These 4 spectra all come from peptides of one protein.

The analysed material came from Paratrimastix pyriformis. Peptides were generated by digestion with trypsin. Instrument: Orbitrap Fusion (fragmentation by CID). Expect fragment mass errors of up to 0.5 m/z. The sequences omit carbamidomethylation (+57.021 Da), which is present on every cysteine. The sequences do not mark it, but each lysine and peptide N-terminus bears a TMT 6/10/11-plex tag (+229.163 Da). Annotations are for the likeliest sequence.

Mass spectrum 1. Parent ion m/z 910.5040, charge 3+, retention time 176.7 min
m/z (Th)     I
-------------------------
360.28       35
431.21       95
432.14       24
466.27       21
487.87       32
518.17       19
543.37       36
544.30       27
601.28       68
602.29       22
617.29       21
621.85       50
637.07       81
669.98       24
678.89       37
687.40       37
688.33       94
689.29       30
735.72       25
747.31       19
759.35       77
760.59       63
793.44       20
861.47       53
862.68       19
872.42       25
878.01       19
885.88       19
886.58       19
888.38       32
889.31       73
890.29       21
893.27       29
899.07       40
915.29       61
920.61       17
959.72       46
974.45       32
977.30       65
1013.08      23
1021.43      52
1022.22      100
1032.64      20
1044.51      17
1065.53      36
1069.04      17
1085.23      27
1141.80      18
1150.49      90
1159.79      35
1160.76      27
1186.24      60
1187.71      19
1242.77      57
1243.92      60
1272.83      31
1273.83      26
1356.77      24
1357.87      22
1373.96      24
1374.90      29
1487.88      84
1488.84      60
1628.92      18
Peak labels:
y3 360.28
y4 431.21
y5 544.30
y6 601.28
y7 688.33
y8 759.35
y9 872.42
y12 1242.77
y12(2+) 621.85
y13(2+) 678.89
b3 543.37
b5 747.31
b6 861.47
b7 974.45
b9 1159.79
b10 1272.83
b12 1487.88
b13(2+) 793.44
b14(2+) 885.88
b17(2+) 1021.43
y13-H2O(2+) 669.98
b15-H2O(2+) 920.61
y20(2+) or b18(2+) 1065.53
y22(2+) or b20(2+) 1150.49
y13 or b11-NH3 1356.77
y4 iso1 432.14
y6 iso1 602.29
y7 iso1 689.29
b9 iso1 1160.76
b10 iso1 1273.83
b12 iso1 1488.84
Match: SLIGFNLGQLTNPWSLASGLAANR - 99%

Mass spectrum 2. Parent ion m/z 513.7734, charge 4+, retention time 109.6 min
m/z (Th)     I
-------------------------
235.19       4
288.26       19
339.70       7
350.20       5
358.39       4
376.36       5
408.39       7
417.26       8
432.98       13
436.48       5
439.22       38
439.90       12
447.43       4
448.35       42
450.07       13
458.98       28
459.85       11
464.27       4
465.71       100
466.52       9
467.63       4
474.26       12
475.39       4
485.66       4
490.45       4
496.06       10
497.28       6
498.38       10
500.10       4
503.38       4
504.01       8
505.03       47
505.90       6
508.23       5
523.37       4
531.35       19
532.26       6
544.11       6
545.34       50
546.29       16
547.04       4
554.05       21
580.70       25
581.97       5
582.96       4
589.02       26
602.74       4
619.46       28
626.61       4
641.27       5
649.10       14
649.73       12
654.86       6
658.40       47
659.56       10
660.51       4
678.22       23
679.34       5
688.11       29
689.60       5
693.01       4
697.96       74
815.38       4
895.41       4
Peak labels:
y2 288.26
y3 417.26
y4 531.35
y5 678.22
y5(2+) 339.70
y6 815.38
y8(2+) 523.37
y9(2+) 580.70
y10(2+) 649.73
y11(2+) 697.96
y11(3+) 465.71
b2 474.26
b3 545.34
b4 658.40
b8(2+) 554.05
b9(2+) 619.46
b10(2+) 688.11
b10(3+) 458.98
b13(3+) 589.02
b2 iso1 475.39
y4 iso1 532.26
b3 iso1 546.29
b4 iso1 659.56
y5 iso1 679.34
Match: LMALPHDVMHFNELR - 99%

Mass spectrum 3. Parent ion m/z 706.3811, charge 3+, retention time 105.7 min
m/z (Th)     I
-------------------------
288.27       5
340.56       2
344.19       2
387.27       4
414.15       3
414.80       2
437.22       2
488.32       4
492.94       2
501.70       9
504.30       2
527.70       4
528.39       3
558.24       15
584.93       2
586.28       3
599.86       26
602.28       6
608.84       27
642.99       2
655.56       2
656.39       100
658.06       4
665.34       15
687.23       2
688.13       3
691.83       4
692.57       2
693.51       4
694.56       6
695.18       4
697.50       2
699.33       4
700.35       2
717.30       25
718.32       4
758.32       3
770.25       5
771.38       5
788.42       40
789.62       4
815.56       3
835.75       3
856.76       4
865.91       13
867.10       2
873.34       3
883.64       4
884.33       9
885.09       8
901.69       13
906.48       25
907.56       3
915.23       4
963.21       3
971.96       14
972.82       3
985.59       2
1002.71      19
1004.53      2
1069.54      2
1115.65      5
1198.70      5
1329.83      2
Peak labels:
y2 288.27
y3 387.27
y4 488.32
y5 602.28
y6 717.30
y7 788.42
y8 901.69
b4 586.28
b7 873.34
b10(2+) 608.84
b11 1329.83
b11(2+) 665.34
b14(2+) 815.56
b15(2+) 865.91
b17(2+) 971.96
y6-H2O 699.33
b10-H2O 1198.70
b10-H2O(2+) 599.86
b11-H2O(2+) 656.39
b16-H2O(2+) 906.48
y9(2+) or b8(2+) 501.70
b9(2+) or y10(2+) 558.24
y9 or b8 1002.71
y6 iso1 718.32
Match: TSPATADEITIADNTVIR - 99%

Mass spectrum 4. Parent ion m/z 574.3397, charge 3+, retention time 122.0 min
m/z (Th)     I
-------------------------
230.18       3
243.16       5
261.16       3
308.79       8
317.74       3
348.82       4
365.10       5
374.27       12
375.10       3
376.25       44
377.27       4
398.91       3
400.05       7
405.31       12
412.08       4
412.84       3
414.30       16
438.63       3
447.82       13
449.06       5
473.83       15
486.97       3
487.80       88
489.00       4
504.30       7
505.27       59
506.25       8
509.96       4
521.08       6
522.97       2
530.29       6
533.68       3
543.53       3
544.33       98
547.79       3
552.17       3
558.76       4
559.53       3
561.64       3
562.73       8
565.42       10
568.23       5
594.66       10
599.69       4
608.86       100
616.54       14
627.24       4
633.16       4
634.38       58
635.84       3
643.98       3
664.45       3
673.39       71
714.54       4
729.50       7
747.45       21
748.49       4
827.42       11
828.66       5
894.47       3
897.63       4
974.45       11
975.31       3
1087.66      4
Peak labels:
y1 376.25
y2 505.27
y3 634.38
y4 747.45
y4(2+) 374.27
y5 894.47
y5(2+) 447.82
y6(2+) 504.30
y7(2+) 547.79
b5 827.42
b5(2+) 414.30
b6 974.45
b6(2+) 487.80
b7 1087.66
b7(2+) 544.33
b8(2+) 608.86
b9(2+) 673.39
y4-H2O 729.50
b5-H2O(2+) 405.31
y1 iso1 377.27
y2 iso1 506.25
y4 iso1 748.49
b6 iso1 975.31
Match: HFLSLFLEEK - 99%

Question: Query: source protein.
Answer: E3 ubiquitin-protein ligase HERC2 (PAPYR_6903, A0ABQ8UH86).